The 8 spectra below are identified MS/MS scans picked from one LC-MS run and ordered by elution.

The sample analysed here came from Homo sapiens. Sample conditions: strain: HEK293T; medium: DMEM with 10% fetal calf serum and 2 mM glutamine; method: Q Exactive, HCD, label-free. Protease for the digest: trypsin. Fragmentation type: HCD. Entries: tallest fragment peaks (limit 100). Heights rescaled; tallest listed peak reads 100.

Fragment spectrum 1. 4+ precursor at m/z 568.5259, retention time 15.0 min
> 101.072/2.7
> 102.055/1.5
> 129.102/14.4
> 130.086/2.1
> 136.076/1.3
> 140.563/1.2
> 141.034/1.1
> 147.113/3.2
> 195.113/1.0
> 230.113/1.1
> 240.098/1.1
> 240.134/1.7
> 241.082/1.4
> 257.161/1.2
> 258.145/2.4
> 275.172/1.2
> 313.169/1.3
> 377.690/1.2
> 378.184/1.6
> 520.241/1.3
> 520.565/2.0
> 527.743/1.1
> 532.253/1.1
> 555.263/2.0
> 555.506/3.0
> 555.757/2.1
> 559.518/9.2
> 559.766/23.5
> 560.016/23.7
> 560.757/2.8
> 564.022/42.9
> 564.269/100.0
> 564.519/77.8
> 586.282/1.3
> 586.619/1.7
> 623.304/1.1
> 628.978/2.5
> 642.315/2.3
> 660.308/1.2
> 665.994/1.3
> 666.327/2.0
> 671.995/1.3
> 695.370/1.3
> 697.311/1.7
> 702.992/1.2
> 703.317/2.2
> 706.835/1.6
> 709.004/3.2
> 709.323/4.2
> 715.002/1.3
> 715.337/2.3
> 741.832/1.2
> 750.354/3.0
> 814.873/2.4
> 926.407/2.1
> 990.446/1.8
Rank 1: QEEKKESETSREDEYKQK
Confidence: confident
Modifications: none
Formula: C93H151N27O39
Protein: Protein phosphatase 1 regulatory subunit 12A (PPP1R12A, O14974)
Protein positions: 740-757
Observed mass: 2270.074 Da
Explained peaks: a(1) 101.072; imm E 102.055; y(1)-H2O 129.102; y(1)-NH3 130.086; imm Y 136.076; y(1) 147.113; a(2) 230.113; b(2)-H2O 240.098; b(2)-NH3 241.082; y(2)-H2O 257.161; y(2)-NH3 258.145; y(2) 275.172; b(5)-H2O²⁺ 313.169; b(6)-H2O²⁺ 377.690; b(6)-NH3²⁺ 378.184; prec-H2O⁴⁺ 564.022; prec-NH3⁴⁺ 564.269; prec-NH3⁴⁺ 13C 564.519; y(14)³⁺ 586.282; y(14)³⁺ 13C 586.619; y(15)³⁺ 628.978; y(10)²⁺ 642.315; y(16)³⁺ 671.995; y(5) 695.370; y(11)²⁺ 706.835; y(17)³⁺ 715.002; y(17)³⁺ 13C 715.337; y(12)-NH3²⁺ 741.832; y(12)²⁺ 750.354; y(13)²⁺ 814.873; b(16)-NH3²⁺ 990.446

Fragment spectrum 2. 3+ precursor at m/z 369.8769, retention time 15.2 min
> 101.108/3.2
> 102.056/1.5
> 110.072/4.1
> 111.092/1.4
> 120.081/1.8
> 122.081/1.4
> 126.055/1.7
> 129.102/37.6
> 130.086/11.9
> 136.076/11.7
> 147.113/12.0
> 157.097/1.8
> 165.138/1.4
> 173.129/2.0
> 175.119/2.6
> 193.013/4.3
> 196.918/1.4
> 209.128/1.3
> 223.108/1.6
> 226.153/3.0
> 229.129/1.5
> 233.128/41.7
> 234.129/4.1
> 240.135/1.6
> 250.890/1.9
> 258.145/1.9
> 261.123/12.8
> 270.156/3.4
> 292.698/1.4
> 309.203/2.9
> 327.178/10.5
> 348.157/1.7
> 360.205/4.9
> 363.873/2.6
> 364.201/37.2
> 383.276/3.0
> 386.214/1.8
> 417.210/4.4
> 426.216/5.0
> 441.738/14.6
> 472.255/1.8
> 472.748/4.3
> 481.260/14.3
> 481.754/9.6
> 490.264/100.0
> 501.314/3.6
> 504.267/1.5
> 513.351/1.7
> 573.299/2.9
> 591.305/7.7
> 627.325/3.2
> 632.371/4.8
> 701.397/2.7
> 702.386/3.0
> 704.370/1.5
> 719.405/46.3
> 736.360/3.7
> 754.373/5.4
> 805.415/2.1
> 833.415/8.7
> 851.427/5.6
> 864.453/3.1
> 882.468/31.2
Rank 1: KPYSSRLEK
Confidence: confident
Modifications: none
Formula: C49H82N14O15
Protein: Protein phosphatase 1 regulatory subunit 12A (PPP1R12A, O14974)
Protein positions: 918-926
Observed mass: 1106.609 Da
Explained peaks: a(1) 101.108; imm E 102.056; y(1)-H2O 129.102; y(1)-NH3 130.086; imm Y 136.076; y(1) 147.113; b(2)-NH3 209.128; b(2) 226.153; int(PY-CO) 233.128; y(2)-H2O 258.145; int(PY) 261.123; y(8)³⁺ 327.178; int(PYS) 348.157; y(6)²⁺ 360.205; prec-H2O³⁺ 363.873; prec-NH3³⁺ 364.201; y(7)²⁺ 441.738; b(8)-H2O²⁺ 472.255; b(8)-NH3²⁺ 472.748; b(8)²⁺ 481.260; y(8)-NH3²⁺ 481.754; y(8)²⁺ 490.264; y(5) 632.371; y(6)-H2O 701.397; int(PYSSRL) 704.370; y(6) 719.405; y(7)-H2O 864.453; y(7) 882.468

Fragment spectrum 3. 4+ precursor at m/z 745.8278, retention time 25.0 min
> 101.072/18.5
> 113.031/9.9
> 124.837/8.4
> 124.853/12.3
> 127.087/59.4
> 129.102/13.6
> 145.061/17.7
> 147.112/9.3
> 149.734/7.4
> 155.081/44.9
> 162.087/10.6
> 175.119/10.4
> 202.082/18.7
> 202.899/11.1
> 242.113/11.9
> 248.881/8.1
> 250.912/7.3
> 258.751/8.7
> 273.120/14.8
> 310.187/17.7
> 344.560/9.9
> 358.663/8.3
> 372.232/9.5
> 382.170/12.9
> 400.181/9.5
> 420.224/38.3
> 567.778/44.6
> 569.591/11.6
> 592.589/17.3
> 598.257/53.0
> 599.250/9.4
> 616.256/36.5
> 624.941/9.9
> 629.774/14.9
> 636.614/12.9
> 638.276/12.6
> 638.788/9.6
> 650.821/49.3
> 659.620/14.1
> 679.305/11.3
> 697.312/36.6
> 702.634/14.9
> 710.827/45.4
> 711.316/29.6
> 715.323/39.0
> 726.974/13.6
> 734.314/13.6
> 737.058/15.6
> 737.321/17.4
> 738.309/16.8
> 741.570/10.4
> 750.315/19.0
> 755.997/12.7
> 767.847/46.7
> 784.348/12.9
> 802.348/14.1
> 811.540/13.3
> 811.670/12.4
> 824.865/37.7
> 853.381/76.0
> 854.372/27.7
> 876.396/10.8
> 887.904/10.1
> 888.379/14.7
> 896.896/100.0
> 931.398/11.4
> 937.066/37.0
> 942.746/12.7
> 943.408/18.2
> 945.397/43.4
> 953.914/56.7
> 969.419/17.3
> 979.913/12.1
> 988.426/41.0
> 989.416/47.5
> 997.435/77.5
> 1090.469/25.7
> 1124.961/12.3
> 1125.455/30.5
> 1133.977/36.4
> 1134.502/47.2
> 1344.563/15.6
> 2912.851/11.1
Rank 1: GPSGTDTVSGQSNSGNNGNN[Deamidated]GKEREDSWK
Confidence: probable
Lower-ranked matches: GPSGTDTVSGQSNSGNNGN[Deamidated]NGKEREDSWK [unlikely]
These differ only in where the modification sits.
Modifications: deamidation on N20
Formula: C117H182N40O52
Protein: Trinucleotide repeat-containing gene 6B protein (TNRC6B, Q9UPQ9)
Protein positions: 430-458
Observed mass: 2979.282 Da
Explained peaks for the leading candidate: imm Q 101.072; a(2) 127.087; y(1)-H2O 129.102; int(SG) 145.061; y(1) 147.112; b(2) 155.081; int(SN) 202.082; b(3) 242.113; int(SGQ) 273.120; b(5)-H2O 382.170; b(5) 400.181; y(3) 420.224; y(9)²⁺ 567.778; y(16)³⁺ 598.257; b(7) 616.256; b(8)-H2O 697.312; y(12)²⁺ 710.827; b(8) 715.323; y(20)³⁺ 726.974; prec-NH3⁴⁺ 741.570; y(21)³⁺ 755.997; y(13)²⁺ 767.847; b(9)-H2O 784.348; b(9) 802.348; y(14)²⁺ 824.865; y(15)²⁺ 853.381; b(26)³⁺ 854.372; y(16)-NH3²⁺ 888.379; y(16)²⁺ 896.896; y(27)³⁺ 942.746; b(28)³⁺ 945.397; y(17)²⁺ 953.914; b(11)-H2O 969.419; y(18)-H2O²⁺ 988.426; y(18)²⁺ 997.435; y(21)-NH3²⁺ 1124.961; y(21)-NH3²⁺ 13C 1125.455

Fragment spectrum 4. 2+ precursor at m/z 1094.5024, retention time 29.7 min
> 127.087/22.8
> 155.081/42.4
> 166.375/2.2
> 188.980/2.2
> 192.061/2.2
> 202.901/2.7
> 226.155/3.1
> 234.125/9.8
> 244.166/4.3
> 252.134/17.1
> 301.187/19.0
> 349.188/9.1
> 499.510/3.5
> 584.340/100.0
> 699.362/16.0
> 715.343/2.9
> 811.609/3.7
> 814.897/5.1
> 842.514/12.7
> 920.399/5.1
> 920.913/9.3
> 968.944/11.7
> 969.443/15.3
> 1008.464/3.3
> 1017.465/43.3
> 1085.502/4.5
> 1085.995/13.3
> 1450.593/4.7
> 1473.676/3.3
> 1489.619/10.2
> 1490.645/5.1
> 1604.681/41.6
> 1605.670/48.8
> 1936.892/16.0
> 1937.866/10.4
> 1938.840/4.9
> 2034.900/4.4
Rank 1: GPPPPPGDENREMDDPSVGPK
Confidence: probable
Modifications: none
Formula: C92H142N26O34S
Protein: Splicing factor 3B subunit 2 (SF3B2, Q13435)
Protein positions: 248-268
Observed mass: 2186.990 Da
Explained peaks: a(2) 127.087; b(2) 155.081; y(2)-H2O 226.155; b(3)-H2O 234.125; y(2) 244.166; b(3) 252.134; y(3) 301.187; b(4) 349.188; y(6) 584.340; y(7) 699.362; b(8) 715.343; y(17)²⁺ 920.399; y(18)²⁺ 968.944; y(18)²⁺ 13C 969.443; y(19)-H2O²⁺ 1008.464; y(19)²⁺ 1017.465; prec-H2O²⁺ 1085.502; prec-NH3²⁺ 1085.995; y(13) 1473.676; b(14) 1489.619; b(15) 1604.681; y(18) 1936.892

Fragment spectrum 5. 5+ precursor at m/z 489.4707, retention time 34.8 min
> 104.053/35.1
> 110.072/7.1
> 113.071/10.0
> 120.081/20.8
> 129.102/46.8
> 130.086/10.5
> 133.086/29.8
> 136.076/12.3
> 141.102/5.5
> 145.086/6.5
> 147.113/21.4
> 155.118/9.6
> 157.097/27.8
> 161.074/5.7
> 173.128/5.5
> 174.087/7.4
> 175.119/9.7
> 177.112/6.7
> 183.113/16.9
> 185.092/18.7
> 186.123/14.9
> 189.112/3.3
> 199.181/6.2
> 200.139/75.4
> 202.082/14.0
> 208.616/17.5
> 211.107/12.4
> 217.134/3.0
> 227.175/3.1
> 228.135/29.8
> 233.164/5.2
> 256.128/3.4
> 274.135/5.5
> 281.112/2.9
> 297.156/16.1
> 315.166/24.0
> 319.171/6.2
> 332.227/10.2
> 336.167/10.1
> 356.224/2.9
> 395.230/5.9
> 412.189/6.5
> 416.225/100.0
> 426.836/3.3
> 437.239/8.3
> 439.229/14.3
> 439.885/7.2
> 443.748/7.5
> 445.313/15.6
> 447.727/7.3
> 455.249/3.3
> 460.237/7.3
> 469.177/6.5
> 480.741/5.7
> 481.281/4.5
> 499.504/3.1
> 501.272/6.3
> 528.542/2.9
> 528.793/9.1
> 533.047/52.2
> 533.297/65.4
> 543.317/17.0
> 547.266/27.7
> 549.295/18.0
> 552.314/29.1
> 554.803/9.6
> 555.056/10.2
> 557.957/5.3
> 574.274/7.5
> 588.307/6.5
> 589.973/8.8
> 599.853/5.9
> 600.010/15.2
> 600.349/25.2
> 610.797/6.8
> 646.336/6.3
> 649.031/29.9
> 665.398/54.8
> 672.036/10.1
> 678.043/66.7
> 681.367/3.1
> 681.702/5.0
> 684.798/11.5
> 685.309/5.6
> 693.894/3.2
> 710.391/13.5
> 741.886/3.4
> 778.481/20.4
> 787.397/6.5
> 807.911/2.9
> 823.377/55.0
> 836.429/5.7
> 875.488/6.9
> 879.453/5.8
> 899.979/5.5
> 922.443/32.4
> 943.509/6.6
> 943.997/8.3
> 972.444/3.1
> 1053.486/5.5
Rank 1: NLSPSFSRPASTIARPNMALGKK
Confidence: confident
Modifications: none
Formula: C106H179N33O31S
Protein: Lysine-rich nucleolar protein 1 (KNOP1, Q1ED39)
Protein positions: 385-407
Observed mass: 2442.317 Da
Explained peaks: imm M 104.053; imm F 120.081; y(1)-H2O 129.102; y(1)-NH3 130.086; y(1) 147.113; a(2) 200.139; b(2)-NH3 211.107; b(2) 228.135; int(PAS) 256.128; b(3)-H2O 297.156; b(3) 315.166; y(3) 332.227; y(4) 445.313; y(10)²⁺ 543.317; y(11)²⁺ 599.853; y(17)³⁺ 600.010; y(17)³⁺ 13C 600.349; y(18)³⁺ 649.031; y(19)³⁺ 678.043; y(13)²⁺ 693.894; y(20)³⁺ 710.391

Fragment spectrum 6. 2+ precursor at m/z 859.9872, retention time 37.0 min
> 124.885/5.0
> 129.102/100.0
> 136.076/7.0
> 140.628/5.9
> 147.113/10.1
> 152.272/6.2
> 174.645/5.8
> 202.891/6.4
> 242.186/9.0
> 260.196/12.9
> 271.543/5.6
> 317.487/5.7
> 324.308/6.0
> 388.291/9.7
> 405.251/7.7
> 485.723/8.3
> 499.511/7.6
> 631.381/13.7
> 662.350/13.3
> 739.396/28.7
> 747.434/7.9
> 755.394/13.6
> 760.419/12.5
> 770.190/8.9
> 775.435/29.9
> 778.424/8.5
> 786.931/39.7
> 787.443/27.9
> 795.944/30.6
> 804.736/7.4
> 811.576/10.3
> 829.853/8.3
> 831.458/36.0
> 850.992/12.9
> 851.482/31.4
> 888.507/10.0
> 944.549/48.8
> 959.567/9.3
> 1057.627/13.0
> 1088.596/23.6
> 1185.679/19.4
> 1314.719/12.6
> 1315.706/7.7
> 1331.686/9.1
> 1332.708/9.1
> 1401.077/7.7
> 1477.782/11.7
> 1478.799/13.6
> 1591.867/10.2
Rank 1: KLYEQILAENEKLK
Confidence: confident
Modifications: none
Formula: C78H131N19O24
Protein: Protein phosphatase 1 regulatory subunit 12A (PPP1R12A, O14974)
Protein positions: 934-947
Observed mass: 1717.960 Da
Explained peaks: y(1)-H2O 129.102; imm Y 136.076; y(1) 147.113; b(2) 242.186; y(2) 260.196; y(3) 388.291; b(3) 405.251; y(5) 631.381; b(5) 662.350; y(12)²⁺ 739.396; a(6) 747.434; y(6) 760.419; b(6) 775.435; b(13)-NH3²⁺ 778.424; b(13)²⁺ 786.931; y(13)²⁺ 795.944; y(7) 831.458; prec-H2O²⁺ 850.992; prec-NH3²⁺ 851.482; b(7) 888.507; y(8) 944.549; b(8) 959.567; y(9) 1057.627; b(9) 1088.596; y(10) 1185.679; y(11) 1314.719; b(11) 1331.686; y(12) 1477.782

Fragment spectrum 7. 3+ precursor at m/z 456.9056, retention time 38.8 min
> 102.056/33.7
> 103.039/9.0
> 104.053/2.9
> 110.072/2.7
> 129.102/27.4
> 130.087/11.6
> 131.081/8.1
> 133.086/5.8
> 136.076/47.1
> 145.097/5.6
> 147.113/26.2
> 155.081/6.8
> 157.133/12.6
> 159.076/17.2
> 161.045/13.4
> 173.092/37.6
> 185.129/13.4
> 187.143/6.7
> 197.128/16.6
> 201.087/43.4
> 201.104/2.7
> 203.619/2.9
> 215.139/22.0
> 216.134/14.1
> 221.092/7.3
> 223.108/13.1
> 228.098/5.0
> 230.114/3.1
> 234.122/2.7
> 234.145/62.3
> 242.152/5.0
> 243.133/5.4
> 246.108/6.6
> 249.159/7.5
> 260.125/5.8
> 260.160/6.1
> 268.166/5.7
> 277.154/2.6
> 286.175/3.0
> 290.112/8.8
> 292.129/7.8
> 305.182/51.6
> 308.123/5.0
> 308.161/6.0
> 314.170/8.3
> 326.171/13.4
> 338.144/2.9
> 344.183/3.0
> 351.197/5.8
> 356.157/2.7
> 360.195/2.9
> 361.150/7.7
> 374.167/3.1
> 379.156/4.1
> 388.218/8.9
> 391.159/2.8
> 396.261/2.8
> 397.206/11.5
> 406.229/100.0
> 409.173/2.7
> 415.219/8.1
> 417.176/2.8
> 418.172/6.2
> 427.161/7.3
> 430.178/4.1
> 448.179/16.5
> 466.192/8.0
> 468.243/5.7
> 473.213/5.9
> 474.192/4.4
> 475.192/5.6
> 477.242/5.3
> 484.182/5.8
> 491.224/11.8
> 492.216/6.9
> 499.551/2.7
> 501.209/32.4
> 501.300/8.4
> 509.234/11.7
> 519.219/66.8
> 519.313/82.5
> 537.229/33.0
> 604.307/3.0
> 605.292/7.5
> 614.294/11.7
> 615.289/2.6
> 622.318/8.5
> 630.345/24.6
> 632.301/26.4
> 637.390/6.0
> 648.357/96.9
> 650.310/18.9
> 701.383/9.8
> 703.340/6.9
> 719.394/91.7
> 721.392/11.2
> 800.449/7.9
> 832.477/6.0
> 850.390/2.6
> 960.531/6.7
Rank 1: TGSYGALAEITASK
Confidence: confident
Modifications: none
Formula: C59H97N15O22
Protein: Protein phosphatase 1 regulatory subunit 12A (PPP1R12A, O14974)
Protein positions: 443-456
Observed mass: 1367.695 Da
Explained peaks: imm E 102.056; y(1)-H2O 129.102; y(1)-NH3 130.087; a(2) 131.081; imm Y 136.076; int(TA-CO) 145.097; y(1) 147.113; int(TA-H2O) 155.081; int(AL-CO) 157.133; b(2) 159.076; int(TA) 173.092; int(AL) 185.129; int(IT-CO) 187.143; int(IT-H2O) 197.128; int(AE) 201.087; y(4)²⁺ 203.619; int(IT) 215.139; y(2)-H2O 216.134; int(YG) 221.092; b(3)-H2O 228.098; y(2) 234.145; int(GAL) 242.152; int(EI) 243.133; b(3) 246.108; int(TAS) 260.125; y(5)²⁺ 260.160; int(ITA-H2O) 268.166; int(ITA) 286.175; int(GSY-H2O) 290.112; int(YGA) 292.129; y(3) 305.182; int(GSY) 308.123; int(LAE) 314.170; int(EIT-H2O) 326.171; int(EIT) 344.183; y(7)-H2O²⁺ 351.197; y(4)-H2O 388.218; b(4)-H2O 391.159; y(4) 406.229; b(4) 409.173; int(AEIT) 415.219; b(5)-H2O 448.179; b(5) 466.192; y(5)-H2O 501.300; a(6) 509.234; b(6)-H2O 519.219; y(5) 519.313; b(6) 537.229; a(7) 622.318; y(6)-H2O 630.345; b(7)-H2O 632.301; y(6) 648.357; b(7) 650.310; y(7)-H2O 701.383; b(8)-H2O 703.340; y(7) 719.394; y(8) 832.477; b(9) 850.390; y(10) 960.531

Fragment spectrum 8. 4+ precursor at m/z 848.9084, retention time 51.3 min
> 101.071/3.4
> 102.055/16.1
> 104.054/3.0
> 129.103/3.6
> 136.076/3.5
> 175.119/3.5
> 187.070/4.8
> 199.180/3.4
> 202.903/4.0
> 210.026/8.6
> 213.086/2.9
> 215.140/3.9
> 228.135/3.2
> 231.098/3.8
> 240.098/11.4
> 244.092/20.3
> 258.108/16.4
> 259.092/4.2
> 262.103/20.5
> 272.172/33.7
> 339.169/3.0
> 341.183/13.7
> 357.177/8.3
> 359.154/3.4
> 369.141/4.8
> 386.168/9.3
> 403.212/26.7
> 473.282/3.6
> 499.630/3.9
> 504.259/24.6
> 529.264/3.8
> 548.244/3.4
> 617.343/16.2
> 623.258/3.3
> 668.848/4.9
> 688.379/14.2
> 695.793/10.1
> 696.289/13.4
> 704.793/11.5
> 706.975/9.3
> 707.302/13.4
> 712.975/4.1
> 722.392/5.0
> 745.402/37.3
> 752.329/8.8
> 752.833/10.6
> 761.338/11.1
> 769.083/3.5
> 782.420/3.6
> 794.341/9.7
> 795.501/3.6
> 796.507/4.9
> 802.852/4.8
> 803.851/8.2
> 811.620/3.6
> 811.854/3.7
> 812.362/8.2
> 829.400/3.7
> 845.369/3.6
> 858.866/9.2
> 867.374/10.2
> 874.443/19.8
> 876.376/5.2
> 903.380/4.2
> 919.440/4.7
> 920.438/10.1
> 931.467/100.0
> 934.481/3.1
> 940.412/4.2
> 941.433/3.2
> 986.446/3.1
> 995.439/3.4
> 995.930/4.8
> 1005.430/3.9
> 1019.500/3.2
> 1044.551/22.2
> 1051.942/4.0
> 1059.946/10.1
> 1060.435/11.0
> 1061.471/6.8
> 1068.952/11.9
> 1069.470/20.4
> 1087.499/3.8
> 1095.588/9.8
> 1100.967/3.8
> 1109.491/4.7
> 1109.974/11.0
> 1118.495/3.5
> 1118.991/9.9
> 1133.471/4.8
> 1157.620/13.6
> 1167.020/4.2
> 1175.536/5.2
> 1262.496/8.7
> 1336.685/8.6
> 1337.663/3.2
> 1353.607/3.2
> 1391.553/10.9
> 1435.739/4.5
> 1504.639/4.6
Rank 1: QPTTHPEETEEELTEQQEVLLGEGALTMPR
Confidence: confident
Modifications: none
Formula: C143H230N38O55S
Protein: Histone deacetylase 5 (HDAC5, Q9UQL6)
Protein positions: 544-573
Observed mass: 3391.604 Da
Explained peaks: a(1) 101.071; imm E 102.055; imm M 104.054; y(1) 175.119; int(GE) 187.070; int(ET-H2O) 213.086; int(LT) 215.140; int(ET) 231.098; int(EQ-H2O) 240.098; int(GEG) 244.092; int(EQ) 258.108; int(EE) 259.092; y(2) 272.172; int(QEV) 357.177; int(TEQ) 359.154; int(EQQ) 386.168; y(3) 403.212; y(4) 504.259; b(5)-NH3 548.244; y(5) 617.343; y(6) 688.379; b(12)-H2O²⁺ 695.793; b(12)-NH3²⁺ 696.289; b(12)²⁺ 704.793; y(7) 745.402; b(13)-H2O²⁺ 752.329; b(13)-NH3²⁺ 752.833; b(13)²⁺ 761.338; b(14)-H2O²⁺ 802.852; b(14)²⁺ 811.854; b(15)-H2O²⁺ 867.374; y(8) 874.443; b(15)²⁺ 876.376; b(8)-NH3 903.380; y(9) 931.467; b(16)²⁺ 940.412; b(17)-H2O²⁺ 995.439; b(17)-NH3²⁺ 995.930; y(10) 1044.551; b(18)-H2O²⁺ 1059.946; b(18)²⁺ 1068.952; b(19)-H2O²⁺ 1109.491; b(19)-NH3²⁺ 1109.974; b(19)²⁺ 1118.495; b(10)-NH3 1133.471; y(11) 1157.620; b(12)-NH3 1391.553; b(13)-NH3 1504.639